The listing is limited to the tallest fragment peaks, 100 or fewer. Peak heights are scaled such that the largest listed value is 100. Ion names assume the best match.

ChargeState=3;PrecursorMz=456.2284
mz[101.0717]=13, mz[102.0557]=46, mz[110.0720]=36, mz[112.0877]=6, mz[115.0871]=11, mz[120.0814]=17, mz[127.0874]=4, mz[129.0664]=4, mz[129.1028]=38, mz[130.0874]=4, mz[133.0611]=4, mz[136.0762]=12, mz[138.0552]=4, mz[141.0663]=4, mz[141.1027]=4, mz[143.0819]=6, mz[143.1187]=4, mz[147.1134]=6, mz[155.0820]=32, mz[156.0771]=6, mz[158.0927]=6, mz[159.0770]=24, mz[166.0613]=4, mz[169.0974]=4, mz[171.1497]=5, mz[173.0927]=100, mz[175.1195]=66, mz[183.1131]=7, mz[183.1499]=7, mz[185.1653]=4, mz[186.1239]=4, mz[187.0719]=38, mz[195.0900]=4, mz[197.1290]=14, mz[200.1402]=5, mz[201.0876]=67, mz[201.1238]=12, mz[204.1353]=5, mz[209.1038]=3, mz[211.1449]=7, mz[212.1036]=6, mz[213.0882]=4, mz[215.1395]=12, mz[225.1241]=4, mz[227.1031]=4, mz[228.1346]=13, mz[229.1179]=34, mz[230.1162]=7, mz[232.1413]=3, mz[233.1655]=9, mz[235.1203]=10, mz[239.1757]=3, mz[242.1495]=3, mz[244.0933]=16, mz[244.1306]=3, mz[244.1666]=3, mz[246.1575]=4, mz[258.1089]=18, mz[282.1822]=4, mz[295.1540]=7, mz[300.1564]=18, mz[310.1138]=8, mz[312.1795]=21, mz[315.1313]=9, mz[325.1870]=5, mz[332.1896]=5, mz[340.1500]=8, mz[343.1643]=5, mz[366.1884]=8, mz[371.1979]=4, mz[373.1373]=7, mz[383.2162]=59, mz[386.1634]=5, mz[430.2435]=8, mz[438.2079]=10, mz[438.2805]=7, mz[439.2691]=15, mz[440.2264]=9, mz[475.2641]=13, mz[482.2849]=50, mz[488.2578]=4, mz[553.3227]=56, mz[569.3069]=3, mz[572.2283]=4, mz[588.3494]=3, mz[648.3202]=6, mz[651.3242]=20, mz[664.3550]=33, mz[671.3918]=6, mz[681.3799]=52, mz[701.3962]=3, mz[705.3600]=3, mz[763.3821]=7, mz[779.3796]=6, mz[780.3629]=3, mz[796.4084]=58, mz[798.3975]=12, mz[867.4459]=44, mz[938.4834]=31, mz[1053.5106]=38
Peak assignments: 175.1195: y1+, 312.1795: y2+, 383.2162: y3+, 482.2849: y4+, 553.3227: y5+, 681.3799: y6+, 796.4084: y7+, 867.4459: y8+, 938.4834: y9+, 1053.5106: y10+, 648.3202: y12++, 201.0876: b2+, 158.0927: y1-NH3+, 295.1540: y2-NH3+, 366.1884: y3-NH3+, 664.3550: y6-NH3+, 779.3796: y7-NH3+, 173.0927: a2+, 115.0871: int. AA-CO, 143.0819: int. AA, 159.0770: int. DA-CO, 187.0719: int. DA, 201.1238: int. ID-CO, 209.1038: int. AH, 229.1179: int. ID, 242.1495: int. AVA, 244.0933: int. DQ, 258.1089: int. DAA, 300.1564: int. IDA, 315.1313: int. ADQ, 373.1373: int. DAAD, 101.0717: immonium Q, 102.0557: immonium E, 110.0720: immonium H, 112.0877: immonium R-NH3
Top hit: AEIDAADQAVAHR (high)
Modified residues: none | Formula: C56H91N19O21 | Monoisotopic mass: 1365.6637 Da | Explained intensity: 68% | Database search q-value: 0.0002 | Source protein: DinB superfamily protein (SRIMR7_34780, A0ABY3ZBS5) | Residues: 92-104 | Neutral mass: 1365.663 Da

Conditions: Taxon: Streptomyces rimosus subsp. rimosus. Sample details: material: cells. The protease used was trypsin. Mass spectrometer used: Q Exactive HF. These are deconvoluted peaks, so an ion of higher charge, the precursor included, can appear at its 1+ m/z.